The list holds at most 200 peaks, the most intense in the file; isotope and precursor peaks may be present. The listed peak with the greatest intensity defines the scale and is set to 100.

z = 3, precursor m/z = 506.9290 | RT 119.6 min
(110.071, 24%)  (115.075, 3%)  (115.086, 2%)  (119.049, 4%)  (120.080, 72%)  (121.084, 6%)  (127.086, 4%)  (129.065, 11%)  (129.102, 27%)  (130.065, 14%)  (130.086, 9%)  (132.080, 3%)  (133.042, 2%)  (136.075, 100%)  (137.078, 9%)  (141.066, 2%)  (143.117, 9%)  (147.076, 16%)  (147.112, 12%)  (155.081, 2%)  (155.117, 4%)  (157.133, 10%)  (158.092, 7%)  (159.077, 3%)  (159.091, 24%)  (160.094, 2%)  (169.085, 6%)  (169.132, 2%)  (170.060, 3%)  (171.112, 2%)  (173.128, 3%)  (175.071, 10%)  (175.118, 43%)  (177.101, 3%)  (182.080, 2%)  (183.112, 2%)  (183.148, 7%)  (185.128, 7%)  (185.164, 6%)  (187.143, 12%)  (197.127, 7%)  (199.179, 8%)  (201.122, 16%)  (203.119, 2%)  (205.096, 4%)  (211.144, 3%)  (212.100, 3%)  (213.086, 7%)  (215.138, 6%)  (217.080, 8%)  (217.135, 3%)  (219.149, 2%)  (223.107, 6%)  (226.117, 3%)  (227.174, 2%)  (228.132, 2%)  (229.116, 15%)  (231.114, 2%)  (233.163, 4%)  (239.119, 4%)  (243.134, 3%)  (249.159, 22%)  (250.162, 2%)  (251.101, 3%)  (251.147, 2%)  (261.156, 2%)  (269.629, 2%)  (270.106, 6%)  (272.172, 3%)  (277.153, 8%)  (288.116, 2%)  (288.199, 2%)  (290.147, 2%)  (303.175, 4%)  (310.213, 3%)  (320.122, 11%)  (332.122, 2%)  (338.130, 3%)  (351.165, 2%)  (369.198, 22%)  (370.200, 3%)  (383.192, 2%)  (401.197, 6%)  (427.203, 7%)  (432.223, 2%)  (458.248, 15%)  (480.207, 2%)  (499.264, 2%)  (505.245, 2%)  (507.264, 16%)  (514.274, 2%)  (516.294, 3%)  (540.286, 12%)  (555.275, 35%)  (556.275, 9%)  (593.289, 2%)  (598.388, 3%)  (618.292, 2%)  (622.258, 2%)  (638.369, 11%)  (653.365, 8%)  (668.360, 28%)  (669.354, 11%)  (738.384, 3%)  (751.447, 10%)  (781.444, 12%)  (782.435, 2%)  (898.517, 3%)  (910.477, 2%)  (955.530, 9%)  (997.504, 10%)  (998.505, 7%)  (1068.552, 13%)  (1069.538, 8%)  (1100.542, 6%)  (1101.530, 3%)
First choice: SSYLASEILWGHR (prob. 0.99)
Theoretical neutral mass: 1517.7627 Da | Cleavages seen: 10 of 12 | Measured neutral mass: 1517.765 Da | Order not fixed by the main ion series: G11-H12
Peak identities: y1 (175.118), y3 (369.198), y4 (555.275), y5 (668.360), y6 (781.444), y7 (910.477), y8^2 (499.264), y9 (1068.552), b2 (175.071), b3 (338.130), y1-NH3 (158.092), y4-NH3^2 (269.629), b3-H2O (320.122), a2 (147.076), int(AS-H2O) (141.066), int(LA-CO) (157.133), int(AS) (159.077), int(LA) (185.128), int(IL-CO) (199.179), int(EI-CO) (215.138), int(SE) (217.080), int(SY-CO) (223.107), int(IL) (227.174), int(EI) (243.134), int(YL-CO) (249.159), int(SY) (251.101), int(ASE-H2O) (270.106), int(YL) (277.153), int(ASE) (288.116), imm. H (110.071), imm. Y (136.075), imm. W (159.091), imm. Y iso1 (137.078), imm. W iso1 (160.094), int(YL-CO) iso1 (250.162), y3 iso1 (370.200), y4 iso1 (556.275)

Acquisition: The sample is from Mus musculus. Sample details: treatment: proximity labeling with Lamp1 bait. Proteins were proteolysed with trypsin. The instrument was Q Exactive, and the fragmentation method was HCD.